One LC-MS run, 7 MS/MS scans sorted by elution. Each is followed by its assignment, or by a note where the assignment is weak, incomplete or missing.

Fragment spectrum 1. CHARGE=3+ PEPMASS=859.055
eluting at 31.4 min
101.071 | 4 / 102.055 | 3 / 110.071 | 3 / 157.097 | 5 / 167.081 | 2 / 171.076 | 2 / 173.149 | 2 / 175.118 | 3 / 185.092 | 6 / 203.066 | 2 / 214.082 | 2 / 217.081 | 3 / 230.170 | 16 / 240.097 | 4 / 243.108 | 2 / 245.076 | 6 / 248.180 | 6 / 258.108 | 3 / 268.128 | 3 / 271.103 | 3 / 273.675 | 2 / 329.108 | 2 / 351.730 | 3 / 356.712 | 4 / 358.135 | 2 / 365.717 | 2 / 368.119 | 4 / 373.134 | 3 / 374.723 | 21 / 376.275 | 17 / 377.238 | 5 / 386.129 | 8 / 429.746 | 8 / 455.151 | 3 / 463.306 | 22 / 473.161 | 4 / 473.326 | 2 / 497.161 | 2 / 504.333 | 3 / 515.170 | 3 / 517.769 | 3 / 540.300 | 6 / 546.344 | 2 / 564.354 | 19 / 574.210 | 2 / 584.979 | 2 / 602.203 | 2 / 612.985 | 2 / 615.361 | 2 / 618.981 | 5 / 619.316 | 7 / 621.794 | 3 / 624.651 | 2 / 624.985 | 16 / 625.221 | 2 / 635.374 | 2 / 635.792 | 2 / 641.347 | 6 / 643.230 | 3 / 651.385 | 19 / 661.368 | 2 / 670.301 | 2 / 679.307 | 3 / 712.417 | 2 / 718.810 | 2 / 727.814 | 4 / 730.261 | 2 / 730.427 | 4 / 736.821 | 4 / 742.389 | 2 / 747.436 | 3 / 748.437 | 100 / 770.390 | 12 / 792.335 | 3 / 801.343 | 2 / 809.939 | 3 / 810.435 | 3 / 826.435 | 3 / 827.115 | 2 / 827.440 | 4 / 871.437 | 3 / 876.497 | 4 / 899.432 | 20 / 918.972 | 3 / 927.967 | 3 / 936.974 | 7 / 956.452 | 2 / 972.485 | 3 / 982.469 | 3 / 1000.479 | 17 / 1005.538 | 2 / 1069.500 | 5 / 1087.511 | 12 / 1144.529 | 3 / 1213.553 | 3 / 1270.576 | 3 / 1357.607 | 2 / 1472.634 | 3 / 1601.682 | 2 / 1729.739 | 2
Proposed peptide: (+229.16)-FYTEETSGS(+79.97)GSDEQPSTSK(+229.16)
ID confidence: very likely
Also possible: (+229.16)-FYTEETSGSGS(+79.97)DEQPSTSK(+229.16) (long shot)
The site of the modification is ambiguous.
Formula: C100[13C]8H166N23[15N]2O45P
Calculated monoisotopic mass: 2574.1416 Da
Organism: Danio rerio
Labelled peaks, taking the likeliest candidate: 376.275 (y1); 463.306 (y2); 564.354 (y3); 651.385 (y4); 748.437 (y5); 374.723 (y5++); 876.497 (y6); 1005.538 (y7); 377.238 (b1); 540.300 (b2); 641.347 (b3); 770.390 (b4); 899.432 (b5); 1000.479 (b6); 1087.511 (b7); 1144.529 (b8); 546.344 (y3-H2O); 273.675 (y3-H2O++); 730.427 (y5-H2O); 365.717 (y5-H2O++); 429.746 (y6-H2O++); 982.469 (b6-H2O); 1069.500 (b7-H2O); 1213.553 (b9-H3PO4); 1270.576 (b10-H3PO4); 1357.607 (b11-H3PO4); 1472.634 (b12-H3PO4); 1601.682 (b13-H3PO4); 1729.739 (b14-H3PO4); 871.437 (a5); 972.485 (a6); 157.097 (int. PS-CO); 167.081 (int. PS-H2O); 185.092 (int. PS); 203.066 (int. SD); 217.081 (int. DE-CO); 240.097 (int. EQ-H2O); 245.076 (int. DE); 258.108 (int. EQ); 373.134 (int. DEQ); 101.071 (imm. Q); 102.055 (imm. E); 230.170 (intact tag)

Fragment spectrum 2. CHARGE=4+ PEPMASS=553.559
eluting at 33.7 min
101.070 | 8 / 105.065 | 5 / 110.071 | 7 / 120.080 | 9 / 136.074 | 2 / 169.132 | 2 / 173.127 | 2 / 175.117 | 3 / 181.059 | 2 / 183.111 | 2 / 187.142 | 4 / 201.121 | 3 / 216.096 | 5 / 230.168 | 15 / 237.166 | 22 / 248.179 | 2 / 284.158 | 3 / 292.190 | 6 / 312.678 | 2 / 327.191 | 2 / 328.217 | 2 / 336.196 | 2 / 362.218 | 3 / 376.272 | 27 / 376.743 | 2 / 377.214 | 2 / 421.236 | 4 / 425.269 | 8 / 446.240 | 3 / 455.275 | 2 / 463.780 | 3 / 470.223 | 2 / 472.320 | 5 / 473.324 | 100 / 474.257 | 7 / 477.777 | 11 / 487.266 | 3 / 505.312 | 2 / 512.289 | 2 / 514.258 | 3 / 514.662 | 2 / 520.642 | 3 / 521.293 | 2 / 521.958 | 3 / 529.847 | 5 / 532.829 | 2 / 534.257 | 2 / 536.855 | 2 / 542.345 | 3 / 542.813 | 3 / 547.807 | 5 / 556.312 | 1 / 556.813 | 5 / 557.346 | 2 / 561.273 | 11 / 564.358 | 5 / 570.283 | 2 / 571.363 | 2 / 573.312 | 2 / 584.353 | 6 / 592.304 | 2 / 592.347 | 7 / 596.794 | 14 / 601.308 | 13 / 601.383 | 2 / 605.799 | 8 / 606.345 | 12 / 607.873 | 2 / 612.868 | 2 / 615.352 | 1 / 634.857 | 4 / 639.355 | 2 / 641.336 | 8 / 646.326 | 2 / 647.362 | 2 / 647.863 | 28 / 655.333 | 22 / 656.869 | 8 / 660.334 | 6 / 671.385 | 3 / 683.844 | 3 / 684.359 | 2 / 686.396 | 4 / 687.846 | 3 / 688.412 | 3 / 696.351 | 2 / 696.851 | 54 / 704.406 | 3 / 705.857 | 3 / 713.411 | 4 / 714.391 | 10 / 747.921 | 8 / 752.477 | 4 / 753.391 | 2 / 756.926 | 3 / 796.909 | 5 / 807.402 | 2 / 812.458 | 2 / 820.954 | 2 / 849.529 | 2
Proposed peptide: (+229.16)-EVT(+79.97)RGSISAVTLSQPK(+229.16)
ID confidence: toss-up
Also possible: (+229.16)-EVTRGS(+79.97)ISAVTLSQPK(+229.16) (toss-up)
The site of the modification is ambiguous.
Organism: Danio rerio
Labelled peaks, taking the likeliest candidate: 376.272 (y1); 473.324 (y2); 237.166 (y2++); 601.383 (y3); 688.412 (y4); 470.223 (b6++); 570.283 (b8++); 605.799 (b9++); 655.333 (b10++); 705.857 (b11++); 584.353 (y3-NH3); 671.385 (y4-NH3); 336.196 (y4-NH3++); 421.236 (b6-H3PO4++); 477.777 (b7-H3PO4++); 521.293 (b8-H3PO4++); 561.273 (b8-H2O++); 556.813 (b9-H3PO4++); 596.794 (b9-H2O++); 606.345 (b10-H3PO4++); 646.326 (b10-H2O++); 656.869 (b11-H3PO4++); 696.851 (b11-H2O++); 713.411 (b12-H3PO4++); 753.391 (b12-H2O++); 756.926 (b13-H3PO4++); 796.909 (b13-H2O++); 820.954 (b14-H3PO4++); 173.127 (int. SI-CO); 183.111 (int. SI-H2O); 201.121 (int. SI); 216.096 (int. SQ); 101.070 (imm. Q); 230.168 (intact tag)

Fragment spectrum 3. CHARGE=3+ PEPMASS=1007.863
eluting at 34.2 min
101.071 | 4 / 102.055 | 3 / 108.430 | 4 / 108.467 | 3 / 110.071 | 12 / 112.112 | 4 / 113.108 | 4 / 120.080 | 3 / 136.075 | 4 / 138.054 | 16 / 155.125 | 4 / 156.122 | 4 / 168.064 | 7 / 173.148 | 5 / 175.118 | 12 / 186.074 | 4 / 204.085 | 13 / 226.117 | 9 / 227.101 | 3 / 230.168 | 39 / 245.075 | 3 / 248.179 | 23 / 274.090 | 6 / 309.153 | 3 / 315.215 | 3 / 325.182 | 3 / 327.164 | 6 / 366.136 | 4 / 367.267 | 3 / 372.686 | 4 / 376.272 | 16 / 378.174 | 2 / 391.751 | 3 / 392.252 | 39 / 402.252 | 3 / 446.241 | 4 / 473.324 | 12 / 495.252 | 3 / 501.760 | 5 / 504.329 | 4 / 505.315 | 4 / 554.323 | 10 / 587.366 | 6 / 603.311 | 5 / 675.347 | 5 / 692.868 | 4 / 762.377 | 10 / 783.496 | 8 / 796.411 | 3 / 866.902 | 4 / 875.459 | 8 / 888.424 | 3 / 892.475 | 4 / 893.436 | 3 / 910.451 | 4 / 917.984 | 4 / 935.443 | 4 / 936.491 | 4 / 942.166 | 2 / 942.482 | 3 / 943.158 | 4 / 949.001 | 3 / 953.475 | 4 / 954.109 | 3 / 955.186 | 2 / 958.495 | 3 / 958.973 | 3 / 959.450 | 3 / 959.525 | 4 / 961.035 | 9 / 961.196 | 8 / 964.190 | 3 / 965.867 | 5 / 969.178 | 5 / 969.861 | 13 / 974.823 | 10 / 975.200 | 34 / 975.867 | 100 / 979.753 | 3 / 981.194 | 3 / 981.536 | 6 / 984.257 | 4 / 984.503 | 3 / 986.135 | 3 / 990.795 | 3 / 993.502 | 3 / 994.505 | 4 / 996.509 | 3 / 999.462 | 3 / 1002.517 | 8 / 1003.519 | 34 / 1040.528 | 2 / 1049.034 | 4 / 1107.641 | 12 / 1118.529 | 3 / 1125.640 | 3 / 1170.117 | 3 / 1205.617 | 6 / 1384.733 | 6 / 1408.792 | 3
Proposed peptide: (+229.16)-SESAASLQPQTSVTSLPTGS(+79.97)PGPK(+229.16)R
ID confidence: very likely
Also possible: (+229.16)-SESAASLQPQTSVTSLPT(+79.97)GSPGPK(+229.16)R (long shot)
The site of the modification is ambiguous.
Formula: C120[13C]8H216N33[15N]2O46P
Calculated monoisotopic mass: 3020.5585 Da
Organism: Danio rerio
Labelled peaks, taking the likeliest candidate: 175.118 (y1); 315.215 (y3++); 783.496 (y5); 392.252 (y5++); 1205.617 (y9); 603.311 (y9++); 446.241 (b2); 675.347 (b5); 762.377 (b6); 875.459 (b7); 1003.519 (b8); 495.252 (y7-H2O++); 1107.641 (y9-H3PO4); 554.323 (y9-H3PO4++); 1408.792 (y12-H3PO4); 961.035 (y17-H3PO4++); 975.200 (p-H3PO4+++); 309.153 (int. PQT-H2O); 327.164 (int. PQT); 101.071 (imm. Q); 102.055 (imm. E); 230.168 (intact tag)

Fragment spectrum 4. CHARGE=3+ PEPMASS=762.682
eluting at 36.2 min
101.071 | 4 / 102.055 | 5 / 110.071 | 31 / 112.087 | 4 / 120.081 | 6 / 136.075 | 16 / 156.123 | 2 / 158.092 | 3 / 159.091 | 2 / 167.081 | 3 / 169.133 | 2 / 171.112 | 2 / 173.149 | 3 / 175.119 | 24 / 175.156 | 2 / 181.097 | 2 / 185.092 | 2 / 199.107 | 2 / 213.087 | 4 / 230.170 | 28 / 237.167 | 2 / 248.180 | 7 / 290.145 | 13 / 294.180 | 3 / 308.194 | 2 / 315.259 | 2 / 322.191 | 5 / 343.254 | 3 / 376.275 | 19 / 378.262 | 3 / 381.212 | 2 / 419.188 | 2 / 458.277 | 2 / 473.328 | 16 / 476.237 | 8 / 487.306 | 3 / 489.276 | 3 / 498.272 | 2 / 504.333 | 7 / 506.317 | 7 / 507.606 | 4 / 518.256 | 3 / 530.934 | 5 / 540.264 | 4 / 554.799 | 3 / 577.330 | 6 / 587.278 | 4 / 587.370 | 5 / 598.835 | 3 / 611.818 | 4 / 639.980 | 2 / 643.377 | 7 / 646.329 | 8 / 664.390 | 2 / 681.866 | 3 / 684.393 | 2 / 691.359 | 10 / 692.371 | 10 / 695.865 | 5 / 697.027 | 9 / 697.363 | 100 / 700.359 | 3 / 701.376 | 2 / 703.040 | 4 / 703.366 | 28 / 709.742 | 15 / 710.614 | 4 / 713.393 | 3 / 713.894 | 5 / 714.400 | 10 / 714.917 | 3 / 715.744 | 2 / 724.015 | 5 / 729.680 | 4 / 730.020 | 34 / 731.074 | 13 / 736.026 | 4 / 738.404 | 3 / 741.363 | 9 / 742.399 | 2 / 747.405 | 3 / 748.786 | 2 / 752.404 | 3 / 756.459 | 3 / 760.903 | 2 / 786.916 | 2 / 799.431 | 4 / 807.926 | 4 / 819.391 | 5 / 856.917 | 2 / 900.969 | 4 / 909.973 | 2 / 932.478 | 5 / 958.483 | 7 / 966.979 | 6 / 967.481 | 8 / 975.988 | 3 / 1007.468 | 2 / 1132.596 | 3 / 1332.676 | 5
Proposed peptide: (+229.16)-MDSGMK(+229.16)NS(+79.97)VLS(+79.97)VEDR
ID confidence: near certain
Formula: C82[13C]8H156N22[15N]2O36P2S2
Calculated monoisotopic mass: 2285.0240 Da
Organism: Danio rerio
Labelled peaks: 175.119 (y1); 290.145 (y2); 419.188 (y3); 518.256 (y4); 476.237 (b2); 554.799 (b6++); 611.818 (b7++); 158.092 (y1-NH3); 587.278 (y5-H3PO4); 700.359 (y6-H3PO4); 799.431 (y7-H3PO4); 856.917 (y13-H3PO4++); 646.329 (b8-H3PO4++); 695.865 (b9-H3PO4++); 752.404 (b10-H3PO4++); 1007.468 (b14-H3PO4++); 730.020 (p-H3PO4+++); 102.055 (imm. E); 112.087 (imm. R-NH3); 230.170 (intact tag)

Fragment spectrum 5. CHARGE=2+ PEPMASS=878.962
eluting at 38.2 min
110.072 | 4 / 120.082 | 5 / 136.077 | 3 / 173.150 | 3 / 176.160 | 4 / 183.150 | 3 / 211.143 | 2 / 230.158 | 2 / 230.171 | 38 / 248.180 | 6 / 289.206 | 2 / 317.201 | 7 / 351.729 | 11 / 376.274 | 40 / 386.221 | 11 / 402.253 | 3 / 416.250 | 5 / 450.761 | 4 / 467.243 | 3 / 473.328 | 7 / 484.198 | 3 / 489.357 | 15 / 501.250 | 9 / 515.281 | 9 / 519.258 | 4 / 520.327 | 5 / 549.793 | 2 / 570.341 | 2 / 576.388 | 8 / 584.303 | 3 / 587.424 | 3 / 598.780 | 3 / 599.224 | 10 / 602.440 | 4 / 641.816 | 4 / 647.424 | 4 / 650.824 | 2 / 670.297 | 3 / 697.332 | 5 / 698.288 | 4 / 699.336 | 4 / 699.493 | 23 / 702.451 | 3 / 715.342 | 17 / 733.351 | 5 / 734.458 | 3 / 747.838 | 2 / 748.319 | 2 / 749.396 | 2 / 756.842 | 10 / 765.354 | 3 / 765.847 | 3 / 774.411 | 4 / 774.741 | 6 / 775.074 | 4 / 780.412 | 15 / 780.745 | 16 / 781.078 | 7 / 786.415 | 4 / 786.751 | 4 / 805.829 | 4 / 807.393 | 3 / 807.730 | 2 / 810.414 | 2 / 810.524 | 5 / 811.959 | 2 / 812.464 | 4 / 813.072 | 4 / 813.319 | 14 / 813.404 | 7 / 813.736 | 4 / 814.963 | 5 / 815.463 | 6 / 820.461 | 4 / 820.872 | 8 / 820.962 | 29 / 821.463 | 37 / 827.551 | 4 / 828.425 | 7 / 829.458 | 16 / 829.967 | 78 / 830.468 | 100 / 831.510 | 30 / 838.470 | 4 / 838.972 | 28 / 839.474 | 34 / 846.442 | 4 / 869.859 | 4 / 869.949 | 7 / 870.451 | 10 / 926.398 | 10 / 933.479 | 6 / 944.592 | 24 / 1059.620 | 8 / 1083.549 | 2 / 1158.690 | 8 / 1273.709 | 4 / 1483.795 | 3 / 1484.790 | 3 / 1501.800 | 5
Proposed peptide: (+229.16)-SS(+79.97)DVDLPSASLK(+229.16)
ID confidence: very likely
Formula: C67[13C]8H128N15[15N]2O28P
Calculated monoisotopic mass: 1755.9061 Da
Organism: Danio rerio
Labelled peaks: 376.274 (y1); 489.357 (y2); 576.388 (y3); 647.424 (y4); 734.458 (y5); 831.510 (y6); 944.592 (y7); 1059.620 (y8); 1158.690 (y9); 1273.709 (y10); 317.201 (b1); 484.198 (b2); 599.224 (b3); 698.288 (b4); 813.319 (b5); 926.398 (b6); 386.221 (b2-H3PO4); 501.250 (b3-H3PO4); 715.342 (b5-H3PO4); 828.425 (b6-H3PO4); 1083.549 (b9-H3PO4); 289.206 (a1); 670.297 (a4); 829.967 (p-H3PO4++); 869.949 (p-H2O++); 230.171 (intact tag); 830.468 (p-H3PO4++ isotope); 870.451 (p-H2O++ isotope)

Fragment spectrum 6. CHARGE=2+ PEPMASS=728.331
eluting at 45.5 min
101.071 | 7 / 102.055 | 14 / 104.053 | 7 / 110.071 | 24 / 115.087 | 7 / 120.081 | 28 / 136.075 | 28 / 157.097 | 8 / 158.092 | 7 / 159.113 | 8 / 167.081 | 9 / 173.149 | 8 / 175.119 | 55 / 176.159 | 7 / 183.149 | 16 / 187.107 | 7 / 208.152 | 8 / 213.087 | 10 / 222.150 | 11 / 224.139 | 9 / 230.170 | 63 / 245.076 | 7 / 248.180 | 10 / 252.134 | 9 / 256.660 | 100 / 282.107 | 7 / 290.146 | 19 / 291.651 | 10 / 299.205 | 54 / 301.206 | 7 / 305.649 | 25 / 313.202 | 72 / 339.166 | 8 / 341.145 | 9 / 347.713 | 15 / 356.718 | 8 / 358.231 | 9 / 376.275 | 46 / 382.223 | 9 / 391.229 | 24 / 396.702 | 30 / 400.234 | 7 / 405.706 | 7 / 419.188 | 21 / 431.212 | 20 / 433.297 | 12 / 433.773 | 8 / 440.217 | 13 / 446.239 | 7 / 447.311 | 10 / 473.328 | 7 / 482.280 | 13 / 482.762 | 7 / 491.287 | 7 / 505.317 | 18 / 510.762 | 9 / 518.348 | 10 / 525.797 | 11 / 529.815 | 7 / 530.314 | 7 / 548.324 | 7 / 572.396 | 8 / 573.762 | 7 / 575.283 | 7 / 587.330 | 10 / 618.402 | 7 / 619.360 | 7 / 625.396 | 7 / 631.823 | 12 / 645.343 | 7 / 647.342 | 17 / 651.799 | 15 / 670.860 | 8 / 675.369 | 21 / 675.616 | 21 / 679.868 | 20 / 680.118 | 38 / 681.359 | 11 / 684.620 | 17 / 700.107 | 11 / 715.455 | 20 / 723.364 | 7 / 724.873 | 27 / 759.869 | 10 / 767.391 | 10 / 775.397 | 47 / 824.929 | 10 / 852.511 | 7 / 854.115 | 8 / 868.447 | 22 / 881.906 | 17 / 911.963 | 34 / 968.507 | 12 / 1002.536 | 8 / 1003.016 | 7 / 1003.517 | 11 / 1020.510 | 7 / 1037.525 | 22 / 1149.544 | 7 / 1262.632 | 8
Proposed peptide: none found

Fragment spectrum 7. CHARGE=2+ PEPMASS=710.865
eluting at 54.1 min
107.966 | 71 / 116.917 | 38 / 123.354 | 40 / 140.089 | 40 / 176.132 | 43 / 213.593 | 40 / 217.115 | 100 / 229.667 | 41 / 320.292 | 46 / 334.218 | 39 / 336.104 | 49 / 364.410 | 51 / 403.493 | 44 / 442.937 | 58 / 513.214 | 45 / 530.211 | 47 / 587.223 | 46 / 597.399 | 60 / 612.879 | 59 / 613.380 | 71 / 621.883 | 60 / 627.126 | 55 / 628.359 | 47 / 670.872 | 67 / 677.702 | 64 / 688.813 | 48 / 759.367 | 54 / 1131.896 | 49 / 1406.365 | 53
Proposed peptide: unassigned

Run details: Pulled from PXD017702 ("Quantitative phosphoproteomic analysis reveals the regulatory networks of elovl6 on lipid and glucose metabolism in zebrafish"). Source organism: Danio rerio. Digestion of the proteins employed trypsin. Instrument: Q Exactive Plus; fragmentation: HCD.